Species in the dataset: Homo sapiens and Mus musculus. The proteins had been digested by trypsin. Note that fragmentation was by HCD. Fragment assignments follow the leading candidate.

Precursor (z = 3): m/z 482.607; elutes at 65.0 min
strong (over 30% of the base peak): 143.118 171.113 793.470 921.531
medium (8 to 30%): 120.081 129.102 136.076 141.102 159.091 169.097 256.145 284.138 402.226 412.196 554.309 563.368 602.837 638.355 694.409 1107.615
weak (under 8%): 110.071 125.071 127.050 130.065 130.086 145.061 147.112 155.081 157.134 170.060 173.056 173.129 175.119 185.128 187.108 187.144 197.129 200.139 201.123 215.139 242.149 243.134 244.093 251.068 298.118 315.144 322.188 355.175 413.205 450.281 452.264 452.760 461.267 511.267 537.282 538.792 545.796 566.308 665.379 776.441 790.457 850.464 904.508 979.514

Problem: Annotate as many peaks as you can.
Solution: y1 +K at 147.112; y3 +FR at 450.281; y4 +L at 563.368; y5 +M at 694.409; y6 +V at 793.470; y7 +Q at 921.531; y7 2+ at 461.267; y8 +W at 1107.615; y8 2+ at 554.309; y9 2+ +P at 602.837; y9 3+ at 402.226; y10 2+ +A at 638.355; b2 +GI at 171.113; b3 +A at 242.149; y1-H2O at 129.102; y1-NH3 at 130.086; y6-NH3 at 776.441; y7-NH3 at 904.508; y7-NH3 2+ at 452.760; y8-NH3 2+ at 545.796; b9-NH3 at 979.514; a2 at 143.118; int. AP-CO at 141.102; int. IA-CO at 157.134; int. AP at 169.097; int. IA at 185.128; int. PW-CO at 256.145; int. PW at 284.138; int. WQ at 315.144; int. APW at 355.175; int. PWQ at 412.196; int. PWQV at 511.267; imm. F at 120.081; imm. W at 159.091

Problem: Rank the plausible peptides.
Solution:
1. GIAPWQVMLFRK, 99%